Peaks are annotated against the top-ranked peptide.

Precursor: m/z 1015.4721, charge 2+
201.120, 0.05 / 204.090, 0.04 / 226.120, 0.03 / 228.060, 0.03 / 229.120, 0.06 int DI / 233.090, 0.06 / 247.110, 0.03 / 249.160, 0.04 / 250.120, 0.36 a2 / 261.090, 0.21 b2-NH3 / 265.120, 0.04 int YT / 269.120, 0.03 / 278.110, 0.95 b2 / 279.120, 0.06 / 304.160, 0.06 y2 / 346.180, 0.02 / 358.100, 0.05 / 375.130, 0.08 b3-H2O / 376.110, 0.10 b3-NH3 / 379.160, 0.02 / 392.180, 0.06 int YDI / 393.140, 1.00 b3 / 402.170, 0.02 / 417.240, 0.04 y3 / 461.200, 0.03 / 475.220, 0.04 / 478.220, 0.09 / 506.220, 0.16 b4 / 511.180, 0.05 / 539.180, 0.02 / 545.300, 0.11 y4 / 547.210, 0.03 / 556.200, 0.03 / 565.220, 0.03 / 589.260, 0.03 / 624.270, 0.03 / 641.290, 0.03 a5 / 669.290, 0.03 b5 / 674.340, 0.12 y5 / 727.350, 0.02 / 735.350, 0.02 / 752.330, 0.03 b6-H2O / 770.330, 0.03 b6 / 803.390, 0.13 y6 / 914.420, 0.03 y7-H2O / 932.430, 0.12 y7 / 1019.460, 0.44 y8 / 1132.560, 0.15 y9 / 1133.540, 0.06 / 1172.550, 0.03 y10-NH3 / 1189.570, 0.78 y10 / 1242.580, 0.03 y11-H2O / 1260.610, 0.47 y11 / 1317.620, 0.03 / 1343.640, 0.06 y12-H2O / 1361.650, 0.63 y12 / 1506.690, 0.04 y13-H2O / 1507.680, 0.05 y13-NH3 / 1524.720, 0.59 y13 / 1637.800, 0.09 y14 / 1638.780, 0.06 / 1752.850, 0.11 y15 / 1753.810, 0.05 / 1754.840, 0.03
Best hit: NYDIYTAGLSEEEQLER, very strong
Mods: none | Calculated mass: 2028.9276 Da | Bond coverage: 14 of 16 | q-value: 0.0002 | Neutral mass: 2028.930 Da | Residues whose order the peaks leave open: N1-Y2, E16-R17

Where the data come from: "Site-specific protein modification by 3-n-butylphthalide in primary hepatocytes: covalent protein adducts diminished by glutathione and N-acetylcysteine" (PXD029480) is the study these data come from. Source organism: Rattus norvegicus. Digestion was done with trypsin. MS instrument: Q Exactive HF-X.